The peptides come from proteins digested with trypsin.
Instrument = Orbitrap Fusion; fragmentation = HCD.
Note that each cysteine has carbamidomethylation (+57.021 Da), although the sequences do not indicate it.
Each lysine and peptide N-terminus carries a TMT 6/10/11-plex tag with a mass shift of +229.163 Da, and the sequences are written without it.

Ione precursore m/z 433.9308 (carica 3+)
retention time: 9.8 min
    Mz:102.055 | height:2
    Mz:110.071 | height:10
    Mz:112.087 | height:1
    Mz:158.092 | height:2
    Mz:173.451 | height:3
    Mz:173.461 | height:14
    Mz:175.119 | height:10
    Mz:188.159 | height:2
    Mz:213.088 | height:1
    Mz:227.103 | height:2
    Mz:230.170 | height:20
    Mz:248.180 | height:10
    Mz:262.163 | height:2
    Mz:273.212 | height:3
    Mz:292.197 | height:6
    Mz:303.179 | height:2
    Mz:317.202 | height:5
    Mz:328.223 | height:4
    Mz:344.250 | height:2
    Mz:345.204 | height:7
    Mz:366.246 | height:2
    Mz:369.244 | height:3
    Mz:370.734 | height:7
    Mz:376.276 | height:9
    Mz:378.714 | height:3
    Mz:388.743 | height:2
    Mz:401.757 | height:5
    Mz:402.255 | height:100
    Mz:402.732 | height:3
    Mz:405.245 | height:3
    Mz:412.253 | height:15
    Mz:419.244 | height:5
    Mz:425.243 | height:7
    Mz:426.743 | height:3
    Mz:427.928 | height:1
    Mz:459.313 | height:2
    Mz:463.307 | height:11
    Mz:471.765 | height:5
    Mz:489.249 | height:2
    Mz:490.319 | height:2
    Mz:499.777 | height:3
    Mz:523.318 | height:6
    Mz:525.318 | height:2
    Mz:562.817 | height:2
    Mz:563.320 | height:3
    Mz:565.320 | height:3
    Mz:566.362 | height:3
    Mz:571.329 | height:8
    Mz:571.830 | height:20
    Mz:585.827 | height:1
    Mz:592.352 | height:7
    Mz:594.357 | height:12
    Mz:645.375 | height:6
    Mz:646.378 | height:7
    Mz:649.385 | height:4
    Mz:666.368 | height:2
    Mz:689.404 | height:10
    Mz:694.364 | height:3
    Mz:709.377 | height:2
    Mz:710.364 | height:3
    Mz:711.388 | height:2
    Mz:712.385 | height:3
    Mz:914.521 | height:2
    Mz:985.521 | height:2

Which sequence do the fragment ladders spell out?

The precursor has m/z 433.9308 and charge 3+, which gives a neutral mass of 1298.771 Da.

y-ion series, C-terminus onward, starting at 19.018 (water plus a proton):
y1 376.276: +357.258 = K(+229.16)
y2 463.307: +87.031 = S
y3 592.352: +129.045 = E
y4 689.404: +97.052 = P
y 914.521: +225.117 = maybe P + Q; order not shown
Step from the final y ion to the whole peptide (MH+): 385.26 = R with the terminal +229.16

Reading, N- to C-terminus: R<gap 225.117>PESK (unresolved stretches are given as masses).

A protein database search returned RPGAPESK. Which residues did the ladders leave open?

Gap 225.117 -> PGA (225.111)
The whole peptide comes to 1298.771 Da, against 1298.771 measured.

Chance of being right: 99%
Annotated peaks: imm. E (102.055) | imm. R-NH3 (112.087) | intact tag (230.170) | b3-NH3++ (262.163) | y4++ (345.204) | y1+ (376.276) | b6++ (419.244) | parent-H2O+++ (427.928) | y2+ (463.307) | b3-NH3+ (523.318) | y3+ (592.352) | b4-NH3+ (594.357) | y4+ (689.404) | y7+ (914.521)